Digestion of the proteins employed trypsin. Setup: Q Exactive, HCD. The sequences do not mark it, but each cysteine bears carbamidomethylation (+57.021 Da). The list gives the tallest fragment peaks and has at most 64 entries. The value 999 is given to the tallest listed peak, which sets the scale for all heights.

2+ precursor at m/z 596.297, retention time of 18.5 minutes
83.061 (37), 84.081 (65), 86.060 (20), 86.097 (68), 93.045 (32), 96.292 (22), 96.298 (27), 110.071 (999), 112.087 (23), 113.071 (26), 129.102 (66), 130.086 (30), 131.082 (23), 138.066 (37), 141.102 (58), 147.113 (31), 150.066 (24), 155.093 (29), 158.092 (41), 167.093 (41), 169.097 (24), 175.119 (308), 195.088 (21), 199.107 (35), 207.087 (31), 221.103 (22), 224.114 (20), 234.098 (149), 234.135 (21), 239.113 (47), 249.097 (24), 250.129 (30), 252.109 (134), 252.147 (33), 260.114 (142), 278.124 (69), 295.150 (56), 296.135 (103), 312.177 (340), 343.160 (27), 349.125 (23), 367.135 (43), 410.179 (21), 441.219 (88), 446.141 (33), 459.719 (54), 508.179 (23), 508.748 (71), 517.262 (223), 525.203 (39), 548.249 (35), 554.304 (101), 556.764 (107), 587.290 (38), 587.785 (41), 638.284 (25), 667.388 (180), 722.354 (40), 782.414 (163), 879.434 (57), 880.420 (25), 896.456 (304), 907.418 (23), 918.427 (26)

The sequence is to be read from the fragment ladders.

Neutral precursor mass: 1190.579 Da, from m/z 596.297 at charge 2+.

y series, reading in from the C-terminus, initial value water plus a proton (19.018):
y1 175.119: +156.101 = R
y2 312.177: +137.058 = H
y3 441.219: +129.042 = E
y4 554.304: +113.085 = L/I
y5 667.388: +113.084 = L/I
y6 782.414: +115.026 = D
y7 896.456: +114.042 = N
MH+ - last y ion: 295.13 = an open gap

For the b series, read from the N-terminus and start from a proton (1.007):
b 296.135: +295.128 = an open gap
b 410.179: +114.044 = N
b 525.203: +115.024 = D
b 638.284: +113.081 = L/I
b 880.420: +242.136 = maybe E + L/I, or K + N; order not shown
Remainder from the last b ion to MH+ minus water: 293.16 = maybe H + R; order not shown

These singly charged ions give only part of the sequence: {295.128}NDLLEHR. Any L could be I.

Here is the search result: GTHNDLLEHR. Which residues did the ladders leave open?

- GTH: calculated 295.128, observed 295.128
Peptide mass: 1190.579 Da (calculated).

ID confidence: 99%
Annotated peaks: {"imm. L/I": 86.097, "imm. H": 110.071, "imm. R-NH3": 112.087, "a2": 131.082, "y1-NH3": 158.092, "y1": 175.119, "internal TH-H2O": 221.103, "internal HN-CO": 224.114, "internal TH": 239.113, "internal HN": 252.109, "b3-H2O": 278.124, "y2-NH3": 295.150, "b3": 296.135, "y2": 312.177, "internal NDL": 343.160, "internal HND": 367.135, "b4": 410.179, "y3": 441.219, "b5-NH3": 508.179, "y8-NH3^2+": 508.748, "y8^2+": 517.262, "b5": 525.203, "y4": 554.304, "precursor-H2O^2+": 587.290, "precursor-NH3^2+": 587.785, "b6": 638.284, "y5": 667.388, "y6": 782.414, "y7-NH3": 879.434, "b8": 880.420, "y7": 896.456}